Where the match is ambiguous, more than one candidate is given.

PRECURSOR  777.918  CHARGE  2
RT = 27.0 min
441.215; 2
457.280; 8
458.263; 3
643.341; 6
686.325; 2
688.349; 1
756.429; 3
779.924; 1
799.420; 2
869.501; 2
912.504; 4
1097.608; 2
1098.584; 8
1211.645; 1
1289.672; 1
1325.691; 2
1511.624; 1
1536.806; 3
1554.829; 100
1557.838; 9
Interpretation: TKNNPMLIGEPGVGK [confident, 99%]
Elemental formula: C67H115N19O21S
Calculated monoisotopic mass: 1553.8236 Da
Bond coverage: 7 of 14
Precursor neutral mass: 1553.821 Da
Order not shown by the fragments: T1-K2, P5-M6, G9-E10, P11-K15
Marked peaks: b4-NH3 (441.215), y5 (457.280), y7 (643.341), b6 (686.325), y8 (756.429), b7 (799.420), y9 (869.501), b8 (912.504), y11 (1097.608), y12 (1211.645), y13 (1325.691), precursor (1554.829)

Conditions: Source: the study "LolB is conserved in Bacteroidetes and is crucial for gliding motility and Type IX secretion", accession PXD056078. The sample material stems from Flavobacterium johnsoniae. Proteolytic enzyme: trypsin. Data acquired on timsTOF Pro.